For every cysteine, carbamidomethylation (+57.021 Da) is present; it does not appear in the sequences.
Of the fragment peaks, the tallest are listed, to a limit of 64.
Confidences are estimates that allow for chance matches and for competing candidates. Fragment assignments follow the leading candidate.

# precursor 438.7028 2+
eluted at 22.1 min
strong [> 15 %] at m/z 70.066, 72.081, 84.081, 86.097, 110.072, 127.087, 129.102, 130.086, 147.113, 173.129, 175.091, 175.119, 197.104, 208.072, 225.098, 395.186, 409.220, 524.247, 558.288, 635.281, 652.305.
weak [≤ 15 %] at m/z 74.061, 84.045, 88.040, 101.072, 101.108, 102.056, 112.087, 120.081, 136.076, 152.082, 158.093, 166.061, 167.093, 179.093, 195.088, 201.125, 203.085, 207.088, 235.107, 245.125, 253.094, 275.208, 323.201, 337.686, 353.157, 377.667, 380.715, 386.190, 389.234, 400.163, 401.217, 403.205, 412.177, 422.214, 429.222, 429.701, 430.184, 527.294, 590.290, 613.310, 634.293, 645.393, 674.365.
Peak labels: 175.119 y1, 409.220 y3, 524.247 y4, 652.305 y5, 395.186 y6^2+, 225.098 b2, 353.157 b3, 158.093 y1-NH3, 245.125 y2-NH3, 634.293 y5-H2O, 635.281 y5-NH3, 207.088 b2-H2O, 197.104 a2, 429.701 precursor-H2O^2+, 430.184 precursor-NH3^2+, 235.107 internal FS, 84.045 Imm-Q-NH3, 88.040 Imm-D, 101.072 Imm-Q, 110.072 Imm-H, 112.087 Imm-R-NH3, 120.081 Imm-F
Putative peptide: SHQDFSR (confidence 99%)
Mods: none; Chemical formula: C36H53N13O13; Calculated monoisotopic mass: 875.3886 Da; Share of listed intensity explained: 47%; Cleavages seen: 5 of 6; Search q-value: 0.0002; From protein: Cytoskeleton-associated protein 4 (CKAP4, Q07065); Residues: 140-146; Taxon: Homo sapiens; Measured neutral mass: 875.391 Da

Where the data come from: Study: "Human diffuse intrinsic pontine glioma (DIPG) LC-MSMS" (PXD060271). Source organism: Homo sapiens. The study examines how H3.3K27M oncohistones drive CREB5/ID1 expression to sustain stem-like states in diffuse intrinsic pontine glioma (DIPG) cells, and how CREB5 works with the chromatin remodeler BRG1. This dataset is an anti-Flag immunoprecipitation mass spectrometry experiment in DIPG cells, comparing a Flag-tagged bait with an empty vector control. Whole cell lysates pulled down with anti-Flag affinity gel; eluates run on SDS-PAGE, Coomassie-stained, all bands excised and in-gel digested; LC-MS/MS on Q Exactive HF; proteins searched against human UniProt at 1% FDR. Recorded for this sample: material: cells; extract: anti-Flag immunoprecipitation. Peptides were generated by digestion with trypsin. How were the spectra acquired? On Q Exactive HF, using HCD.